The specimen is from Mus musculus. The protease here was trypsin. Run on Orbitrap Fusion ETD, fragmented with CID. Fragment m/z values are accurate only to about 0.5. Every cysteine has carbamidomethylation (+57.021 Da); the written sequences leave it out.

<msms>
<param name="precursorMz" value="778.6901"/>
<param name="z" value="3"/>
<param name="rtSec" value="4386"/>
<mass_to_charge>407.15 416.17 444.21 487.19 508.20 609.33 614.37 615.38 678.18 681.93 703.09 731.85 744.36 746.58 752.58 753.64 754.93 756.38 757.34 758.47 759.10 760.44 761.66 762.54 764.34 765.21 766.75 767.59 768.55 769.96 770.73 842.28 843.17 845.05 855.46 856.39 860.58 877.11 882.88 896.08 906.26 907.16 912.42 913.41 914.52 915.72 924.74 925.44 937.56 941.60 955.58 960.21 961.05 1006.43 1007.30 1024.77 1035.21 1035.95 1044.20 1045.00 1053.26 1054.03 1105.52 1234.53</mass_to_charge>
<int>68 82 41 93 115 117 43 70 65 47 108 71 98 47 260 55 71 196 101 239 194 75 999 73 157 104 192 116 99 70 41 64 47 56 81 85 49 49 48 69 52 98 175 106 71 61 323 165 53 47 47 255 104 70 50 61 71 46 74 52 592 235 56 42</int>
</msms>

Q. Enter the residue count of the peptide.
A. Its length is 21 residues.

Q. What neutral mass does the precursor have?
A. 2333.048 Da, found by subtracting 1.00728 from the m/z and multiplying the difference by 3.

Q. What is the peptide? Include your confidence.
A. (+43.01)-WGEAGAEYVVESTGVFTTMEK - fairly confident, 85%; or other - doubtful, 15%

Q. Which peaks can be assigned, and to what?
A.
* 407.15 = y3
* 416.17 = b3
* 487.19 = b4
* 508.20 = y4
* 609.33 = y5
* 703.09 = b13-H2O++
* 744.36 = b7
* 756.38 = y6
* 757.34 = y6 13C
* 855.46 = y7
* 860.58 = y15++
* 896.08 = y16++
* 912.42 = y8
* 913.41 = y8 13C
* 924.74 = y17++
* 960.21 = y18++
* 1006.43 = b9
* 1007.30 = b9 13C
* 1053.26 = y20++
* 1105.52 = b10
* 1234.53 = b11

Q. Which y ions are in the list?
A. y3, y4, y5, y6, y7, y8, y15, y16, y17, y18 and y20.

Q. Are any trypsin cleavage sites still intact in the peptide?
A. There are none.

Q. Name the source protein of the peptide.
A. Glyceraldehyde-3-phosphate dehydrogenase (Gapdh, P16858), residues 85 to 105 (shared; other genes: 2).